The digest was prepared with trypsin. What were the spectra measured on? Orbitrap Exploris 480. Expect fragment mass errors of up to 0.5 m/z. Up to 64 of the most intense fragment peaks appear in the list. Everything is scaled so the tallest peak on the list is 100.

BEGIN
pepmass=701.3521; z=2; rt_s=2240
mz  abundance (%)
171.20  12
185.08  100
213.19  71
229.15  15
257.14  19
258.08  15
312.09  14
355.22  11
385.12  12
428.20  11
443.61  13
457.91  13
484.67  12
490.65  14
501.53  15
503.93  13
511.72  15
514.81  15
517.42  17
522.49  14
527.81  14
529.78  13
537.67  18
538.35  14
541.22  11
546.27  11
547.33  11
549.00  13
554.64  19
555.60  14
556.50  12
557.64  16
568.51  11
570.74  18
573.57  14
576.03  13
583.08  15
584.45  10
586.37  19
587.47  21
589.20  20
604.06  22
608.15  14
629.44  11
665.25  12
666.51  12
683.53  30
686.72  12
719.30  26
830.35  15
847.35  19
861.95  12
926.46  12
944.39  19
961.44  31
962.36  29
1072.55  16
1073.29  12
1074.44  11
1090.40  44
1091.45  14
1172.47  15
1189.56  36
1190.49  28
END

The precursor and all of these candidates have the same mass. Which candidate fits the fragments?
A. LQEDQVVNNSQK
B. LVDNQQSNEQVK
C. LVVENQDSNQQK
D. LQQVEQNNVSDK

C; LVVENQDSNQQK. Ion matches (b and y): 1 for A, 5 for B, 11 for C and 0 for D.

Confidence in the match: near certain
Assignments: 517.42 -> y4, 719.30 -> y6, 847.35 -> y7, 961.44 -> y8, 1090.40 -> y9, 1189.56 -> y10, 213.19 -> b2, 312.09 -> b3, 257.14 -> y2-H2O, 385.12 -> y3-H2O, 830.35 -> y7-NH3, 944.39 -> y8-NH3, 538.35 -> b5-NH3, 185.08 -> a2, 1091.45 -> y9 M+1, 1190.49 -> y10 M+1